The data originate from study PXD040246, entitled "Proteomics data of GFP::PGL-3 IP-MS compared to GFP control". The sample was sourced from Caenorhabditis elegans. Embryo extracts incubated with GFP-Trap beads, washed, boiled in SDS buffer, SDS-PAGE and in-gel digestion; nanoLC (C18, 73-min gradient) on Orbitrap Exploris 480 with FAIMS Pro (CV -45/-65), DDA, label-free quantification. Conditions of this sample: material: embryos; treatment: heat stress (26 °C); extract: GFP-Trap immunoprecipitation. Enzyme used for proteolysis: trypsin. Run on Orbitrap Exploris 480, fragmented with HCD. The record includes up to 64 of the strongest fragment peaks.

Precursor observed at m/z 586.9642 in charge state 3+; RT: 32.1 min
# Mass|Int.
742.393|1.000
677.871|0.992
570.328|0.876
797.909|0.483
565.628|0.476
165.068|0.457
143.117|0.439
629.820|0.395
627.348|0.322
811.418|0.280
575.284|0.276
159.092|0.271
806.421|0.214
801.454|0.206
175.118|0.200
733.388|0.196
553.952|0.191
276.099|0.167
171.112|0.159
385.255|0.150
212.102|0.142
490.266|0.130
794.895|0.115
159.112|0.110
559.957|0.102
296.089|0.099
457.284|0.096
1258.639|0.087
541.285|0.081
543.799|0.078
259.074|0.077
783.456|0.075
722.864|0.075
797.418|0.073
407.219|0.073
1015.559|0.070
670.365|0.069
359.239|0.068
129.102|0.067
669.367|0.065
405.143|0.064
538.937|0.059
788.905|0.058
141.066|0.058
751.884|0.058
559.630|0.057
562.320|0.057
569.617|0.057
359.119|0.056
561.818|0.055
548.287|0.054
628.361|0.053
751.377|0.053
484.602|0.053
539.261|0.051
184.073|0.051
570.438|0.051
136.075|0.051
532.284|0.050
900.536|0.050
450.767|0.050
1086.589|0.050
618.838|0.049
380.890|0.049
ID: GLSGWGDADVSNSKPIR
P(correct): 99%
Precursor mass error: +0.6 ppm | Matched intensity: 24% | Cleavages seen: 10 of 16 | Protein's organism: Caenorhabditis elegans
Peak annotations: y1 at 175.118 | y3 at 385.255 | y7 at 801.454 | y8 at 900.536 | y8++ at 450.767 | y9 at 1015.559 | y10 at 1086.589 | y10++ at 543.799 | y12 at 1258.639 | y12++ at 629.820 | y13++ at 722.864 | y14++ at 751.377 | y15++ at 794.895 | b2 at 171.112 | y7-H2O at 783.456 | a2 at 143.117 | int. GDAD at 359.119 | W immonium at 159.092 | y14++ isotope at 751.884